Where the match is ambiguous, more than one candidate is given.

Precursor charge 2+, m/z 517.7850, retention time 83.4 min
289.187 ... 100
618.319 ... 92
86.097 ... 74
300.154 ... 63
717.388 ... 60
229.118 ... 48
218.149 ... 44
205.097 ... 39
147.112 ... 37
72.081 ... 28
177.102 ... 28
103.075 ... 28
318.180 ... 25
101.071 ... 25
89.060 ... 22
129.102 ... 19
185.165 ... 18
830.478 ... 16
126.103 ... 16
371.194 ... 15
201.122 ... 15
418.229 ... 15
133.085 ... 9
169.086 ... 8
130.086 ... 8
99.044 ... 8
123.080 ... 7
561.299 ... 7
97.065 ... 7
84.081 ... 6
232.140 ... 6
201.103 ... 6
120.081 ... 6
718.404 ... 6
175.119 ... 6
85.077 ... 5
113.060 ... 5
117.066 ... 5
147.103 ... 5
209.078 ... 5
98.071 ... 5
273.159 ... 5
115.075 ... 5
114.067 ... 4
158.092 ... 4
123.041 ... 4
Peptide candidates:
#1 GFLVGSIEGR [0.99]
Molecular formula: C46H75N13O14
Explained intensity: 48%
Protein match: Uncharacterized protein (CHLRE_06g278097v5, A8J980)
Protein positions: 207-216
Residues whose order the peaks leave open: G1-F2, G5-S6, I7-E8
Marked peaks:
289.187 ... 100 ?
618.319 ... 92 y6
86.097 ... 74 immonium L/I
300.154 ... 63 int(IEG)
717.388 ... 60 y7
229.118 ... 48 ?
218.149 ... 44 ?
205.097 ... 39 b2
147.112 ... 37 ?
72.081 ... 28 immonium V
177.102 ... 28 a2
103.075 ... 28 ?
318.180 ... 25 b3
101.071 ... 25 ?
89.060 ... 22 ?
129.102 ... 19 ?
185.165 ... 18 ?
830.478 ... 16 y8
126.103 ... 16 ?
371.194 ... 15 ?
201.122 ... 15 int(SI)
418.229 ... 15 ?
133.085 ... 9 ?
169.086 ... 8 ?
130.086 ... 8 ?
99.044 ... 8 ?
123.080 ... 7 ?
561.299 ... 7 b6
97.065 ... 7 ?
84.081 ... 6 ?
232.140 ... 6 y2
201.103 ... 6 ?
120.081 ... 6 immonium F
718.404 ... 6 ?
175.119 ... 6 y1
85.077 ... 5 ?
113.060 ... 5 ?
117.066 ... 5 ?
147.103 ... 5 ?
209.078 ... 5 ?
98.071 ... 5 ?
273.159 ... 5 ?
115.075 ... 5 ?
114.067 ... 4 ?
158.092 ... 4 y1-NH3
123.041 ... 4 ?

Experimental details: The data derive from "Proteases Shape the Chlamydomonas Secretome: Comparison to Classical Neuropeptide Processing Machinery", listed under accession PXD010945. The sample was sourced from Chlamydomonas reinhardtii. Soluble secretome of mating Chlamydomonas reinhardtii gametes (plus and minus mixed) was analysed to find proteases and cleaved extracellular matrix proteins such as pherophorins. Proteins were fractionated by SDS-PAGE gel slices and identified by LC-MS/MS. Runs are replicate secretome preparations without a comparison between conditions. Sample details: material: soluble secretome of mating gametes; extract: SDS-PAGE gel slice, tryptic digest. Protease for the digest: trypsin. Measurements were performed with Orbitrap Fusion as the instrument.